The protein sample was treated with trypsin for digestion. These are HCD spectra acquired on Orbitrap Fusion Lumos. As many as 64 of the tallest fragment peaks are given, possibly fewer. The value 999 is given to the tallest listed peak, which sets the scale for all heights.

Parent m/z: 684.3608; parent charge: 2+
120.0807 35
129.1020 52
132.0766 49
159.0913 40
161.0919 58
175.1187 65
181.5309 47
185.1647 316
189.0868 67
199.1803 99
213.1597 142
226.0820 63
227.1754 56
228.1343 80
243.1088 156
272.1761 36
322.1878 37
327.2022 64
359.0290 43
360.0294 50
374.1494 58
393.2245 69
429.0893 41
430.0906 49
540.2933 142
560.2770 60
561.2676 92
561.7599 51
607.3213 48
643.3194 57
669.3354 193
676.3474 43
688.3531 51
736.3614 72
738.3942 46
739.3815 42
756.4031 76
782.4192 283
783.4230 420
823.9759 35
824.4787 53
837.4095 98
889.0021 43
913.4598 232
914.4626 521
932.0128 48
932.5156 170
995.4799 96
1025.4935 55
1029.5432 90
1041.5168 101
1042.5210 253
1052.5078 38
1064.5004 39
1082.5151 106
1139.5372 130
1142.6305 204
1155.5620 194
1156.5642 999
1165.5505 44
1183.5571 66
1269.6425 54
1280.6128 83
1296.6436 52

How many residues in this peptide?
Length: 11 residues.

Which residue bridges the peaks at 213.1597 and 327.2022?
The gap equals 114.0425 and corresponds to asparagine (N), which has a residue mass of 114.0429.

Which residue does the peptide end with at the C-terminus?
Arginine (R)

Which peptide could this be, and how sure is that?
VINQMLEFAFR (near certain)

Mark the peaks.
120.0807: imm F; 175.1187: y(1); 185.1647: a(2); 213.1597: b(2); 322.1878: y(2); 327.2022: b(3); 374.1494: internal NQM; 393.2245: y(3); 540.2933: y(4); 669.3354: y(5); 782.4192: y(6); 913.4598: y(7); 1041.5168: y(8); 1155.5620: y(9)

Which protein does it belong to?
Transcription initiation factor TFIID subunit 9B (TAF9B, Q9HBM6), residues 35 to 45 (not unique: other genes encoding it, 1).

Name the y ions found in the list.
y1, y2, y3, y4, y5, y6, y7, y8 and y9.

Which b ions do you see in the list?
b2 and b3.

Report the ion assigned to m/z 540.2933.
At m/z 540.2933 the ion is y(4), which denotes the last 4 residues (FAFR), charge 1+.